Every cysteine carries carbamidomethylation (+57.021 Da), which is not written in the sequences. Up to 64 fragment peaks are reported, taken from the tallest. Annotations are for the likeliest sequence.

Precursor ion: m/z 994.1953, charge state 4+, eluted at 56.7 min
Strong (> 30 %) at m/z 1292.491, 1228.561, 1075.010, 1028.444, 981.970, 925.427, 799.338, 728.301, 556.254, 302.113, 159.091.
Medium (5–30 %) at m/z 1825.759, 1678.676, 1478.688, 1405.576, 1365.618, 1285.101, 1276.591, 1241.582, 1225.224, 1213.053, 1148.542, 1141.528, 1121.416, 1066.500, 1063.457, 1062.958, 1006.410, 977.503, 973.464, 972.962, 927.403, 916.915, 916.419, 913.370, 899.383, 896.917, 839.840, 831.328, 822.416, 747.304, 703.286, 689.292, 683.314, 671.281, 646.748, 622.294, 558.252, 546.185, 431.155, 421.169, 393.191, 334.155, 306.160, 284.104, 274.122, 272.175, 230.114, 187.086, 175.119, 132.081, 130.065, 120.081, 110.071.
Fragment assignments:
  175.119 y1
  306.160 y2
  393.191 y3
  556.254 y4
  671.281 y5
  728.301 y6
  799.338 y7
  927.403 y8
  1028.444 y9
  1141.528 y10
  1228.561 y11
  1365.618 y12
  683.314 y12^2
  896.917 y16^2
  925.427 y17^2
  981.970 y18^2
  1075.010 y19^2
  1148.542 y20^2
  1213.053 y21^2
  1241.582 y22^2
  1285.101 y23^2
  302.113 b2
  431.155 b3
  546.185 b4
  1292.491 b11
  646.748 b11^2
  1405.576 b12
  703.286 b12^2
  1678.676 b15
  839.840 b15^2
  913.370 b16^2
  1006.410 b17^2
  1062.958 b18^2
  916.419 y17-H2O^2
  916.915 y17-NH3^2
  972.962 y18-H2O^2
  973.464 y18-NH3^2
  1066.500 y19-NH3^2
  284.104 b2-H2O
  831.328 b15-NH3^2
  230.114 internal-TQ
  334.155 internal-FW
  421.169 internal-SGEF
  110.071 H immonium
  120.081 F immonium
  159.091 W immonium
  1063.457 b18^2+i
Best hit: DWEDYAHGFGNISGEFWLGNEALHSLTQAGDYSMR
Posterior probability: 0.99
Could also be: none
Modified residues: none | Molecular formula: C177H245N47O57S | Theoretical neutral mass: 3972.7438 Da | Precursor mass error: +2.1 ppm | Intensity explained: 86% | Source protein: Tenascin-X (TNXB, P22105)

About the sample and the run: Sample: Homo sapiens. Digestion was done with trypsin. Fragmented using HCD.